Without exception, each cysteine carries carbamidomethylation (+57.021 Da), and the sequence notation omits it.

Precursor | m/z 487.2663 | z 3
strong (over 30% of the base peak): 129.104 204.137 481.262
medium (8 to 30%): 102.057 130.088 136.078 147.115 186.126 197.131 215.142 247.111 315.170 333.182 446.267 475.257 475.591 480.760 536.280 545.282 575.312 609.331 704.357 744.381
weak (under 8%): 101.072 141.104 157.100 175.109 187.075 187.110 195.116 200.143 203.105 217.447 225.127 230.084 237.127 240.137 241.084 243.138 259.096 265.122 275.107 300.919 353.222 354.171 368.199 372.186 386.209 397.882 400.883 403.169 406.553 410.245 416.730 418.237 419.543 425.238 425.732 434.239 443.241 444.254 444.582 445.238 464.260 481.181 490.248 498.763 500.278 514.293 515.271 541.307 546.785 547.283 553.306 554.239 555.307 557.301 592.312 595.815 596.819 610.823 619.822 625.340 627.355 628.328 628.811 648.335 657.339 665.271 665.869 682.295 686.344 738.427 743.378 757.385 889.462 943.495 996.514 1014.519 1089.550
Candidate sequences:
1. ELKEAGKEEIEGK, secure
Modified residues: none | Share of listed intensity explained: 70% | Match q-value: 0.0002 | Species: Carnobacterium maltaromaticum | Precursor neutral mass: 1458.777 Da | Order taken from the database: none
Annotation: 147.115 y1, 204.137 y2, 333.182 y3, 446.267 y4, 575.312 y5, 704.357 y6, 416.730 y7 2+, 445.238 y8 2+, 480.760 y9 2+, 1089.550 y10, 545.282 y10 2+, 609.331 y11 2+, 406.553 y11 3+, 665.869 y12 2+, 444.254 y12 3+, 243.138 b2, 500.278 b4, 443.241 b8 2+, 1014.519 b9, 657.339 b12 2+, 129.104 y1-H2O, 130.088 y1-NH3, 186.126 y2-H2O, 187.110 y2-NH3, 315.170 y3-H2O, 557.301 y5-H2O, 686.344 y6-H2O, 943.495 y9-NH3, 536.280 y10-H2O 2+, 225.127 b2-H2O, 353.222 b3-H2O, 553.306 b5-H2O, 738.427 b7-H2O, 434.239 b8-H2O 2+, 996.514 b9-H2O, 498.763 b9-H2O 2+, 555.307 b10-H2O 2+, 619.822 b11-H2O 2+, 648.335 b12-H2O 2+, 102.057 a1, 215.142 a2, 481.262 prec-H2O 3+, 187.075 int EG, 241.084 int EE-H2O, 259.096 int EE, 386.209 int KEAG

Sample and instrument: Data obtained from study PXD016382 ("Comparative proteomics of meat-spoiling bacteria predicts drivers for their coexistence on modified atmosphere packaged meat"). Conditions of this sample: material: bacterial cells; medium: meat simulation medium; time: exponential growth phase. Proteins were proteolysed with trypsin. Peptides were fragmented with HCD and the spectra were recorded on Q Exactive HF-X.